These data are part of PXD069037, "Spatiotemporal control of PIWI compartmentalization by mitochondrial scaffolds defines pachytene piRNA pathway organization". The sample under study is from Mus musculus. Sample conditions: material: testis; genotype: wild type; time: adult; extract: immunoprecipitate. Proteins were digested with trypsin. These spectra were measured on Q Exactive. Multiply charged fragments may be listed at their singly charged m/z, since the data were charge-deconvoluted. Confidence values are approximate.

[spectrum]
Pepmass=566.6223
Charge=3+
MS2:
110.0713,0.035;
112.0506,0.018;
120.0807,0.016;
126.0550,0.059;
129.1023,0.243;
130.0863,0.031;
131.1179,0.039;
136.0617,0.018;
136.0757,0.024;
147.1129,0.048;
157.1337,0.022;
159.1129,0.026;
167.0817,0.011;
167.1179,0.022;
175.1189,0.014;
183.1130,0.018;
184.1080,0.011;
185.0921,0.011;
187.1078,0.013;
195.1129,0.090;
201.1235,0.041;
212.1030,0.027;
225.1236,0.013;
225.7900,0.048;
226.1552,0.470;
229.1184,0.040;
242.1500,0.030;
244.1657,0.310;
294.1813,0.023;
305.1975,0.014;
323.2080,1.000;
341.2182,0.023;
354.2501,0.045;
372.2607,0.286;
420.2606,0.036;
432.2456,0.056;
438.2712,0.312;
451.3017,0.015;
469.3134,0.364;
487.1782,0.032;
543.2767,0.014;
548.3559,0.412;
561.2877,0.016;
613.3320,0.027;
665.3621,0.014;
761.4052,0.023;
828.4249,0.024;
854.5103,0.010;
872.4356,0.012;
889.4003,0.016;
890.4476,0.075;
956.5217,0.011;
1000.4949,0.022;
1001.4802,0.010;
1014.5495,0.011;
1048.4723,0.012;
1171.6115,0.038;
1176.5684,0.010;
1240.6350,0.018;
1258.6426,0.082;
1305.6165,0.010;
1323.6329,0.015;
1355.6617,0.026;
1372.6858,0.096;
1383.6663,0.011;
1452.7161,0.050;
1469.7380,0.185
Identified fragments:
120.0807  immonium F
129.1023  y1-H2O
130.0863  y1-NH3
136.0757  immonium Y
147.1129  y1
201.1235  a2
229.1184  b2
294.1813  y2
665.3621  y5
828.4249  y6
956.5217  y7
1171.6115  y10
1240.6350  y11-H2O
1258.6426  y11
1355.6617  y12-NH3
1372.6858  y12
1452.7161  y13-NH3
1469.7380  y13
Candidate sequences:
* IDPNSGGTKYNEKFK [90%]
Molecular formula: C75H116N20O25
Calculated monoisotopic mass: 1696.8420 Da
Share of listed intensity explained: 19%
Measured neutral mass: 1696.845 Da